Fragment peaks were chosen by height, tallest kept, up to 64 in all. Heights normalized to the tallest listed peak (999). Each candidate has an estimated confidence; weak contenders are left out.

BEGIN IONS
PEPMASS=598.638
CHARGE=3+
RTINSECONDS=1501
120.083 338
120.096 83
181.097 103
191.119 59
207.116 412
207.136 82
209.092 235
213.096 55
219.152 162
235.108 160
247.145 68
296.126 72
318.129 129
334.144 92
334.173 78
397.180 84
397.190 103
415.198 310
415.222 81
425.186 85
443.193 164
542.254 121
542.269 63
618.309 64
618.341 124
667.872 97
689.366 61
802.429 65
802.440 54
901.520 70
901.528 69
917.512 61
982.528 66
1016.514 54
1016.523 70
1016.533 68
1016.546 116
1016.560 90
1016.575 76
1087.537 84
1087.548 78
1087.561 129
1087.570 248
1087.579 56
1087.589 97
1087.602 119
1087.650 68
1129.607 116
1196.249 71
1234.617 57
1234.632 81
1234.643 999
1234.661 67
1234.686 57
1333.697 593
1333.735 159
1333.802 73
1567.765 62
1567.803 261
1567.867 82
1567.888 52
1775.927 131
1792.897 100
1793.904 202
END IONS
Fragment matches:
mz,ion
318.129,y3 +PDS
689.366,y6 +RKS
802.440,y7 +I
901.520,y8 +V
1016.533,y9 +D
1087.570,y10 +A
1234.643,y11 +F
1333.697,y12 +V
1567.803,y14 +SF
209.092,b2-H2O
296.126,b3-H2O
443.193,b4-H2O
542.254,b5-H2O
1087.548,b10-H2O
1793.904,prec
235.108,internal-SF
247.145,internal-FV
334.173,internal-SFV
120.083,F immonium
Top hit: EPSFVFADVIRKSPDS (very high, 99%)
Mods: none
Molecular formula: C81H124N20O26
Calculated mass: 1792.8996 Da
Cleavages seen: 9 of 15
Neutral mass: 1792.892 Da
Order not fixed by the main ion series: E1-P2, S3-F4, R11-S13, P14-S16

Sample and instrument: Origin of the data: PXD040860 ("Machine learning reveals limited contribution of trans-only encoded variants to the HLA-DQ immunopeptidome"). The sample was obtained from Homo sapiens. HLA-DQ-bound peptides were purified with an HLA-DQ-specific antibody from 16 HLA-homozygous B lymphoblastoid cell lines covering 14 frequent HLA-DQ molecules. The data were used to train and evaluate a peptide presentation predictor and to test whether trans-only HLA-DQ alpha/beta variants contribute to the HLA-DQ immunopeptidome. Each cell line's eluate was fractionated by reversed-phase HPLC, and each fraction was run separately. Experimental condition: run type: fraction series; strain: IHW09072; material: HLA-homozygous B lymphoblastoid cells; medium: RPMI with 15% fetal bovine serum and sodium pyruvate; extract: HLA-DQ-bound peptides (SPVL3 antibody affinity eluate); fraction: RP-HPLC fraction 23. Enzyme field: none; sample not digested. Instrument for these spectra: TripleTOF 5600.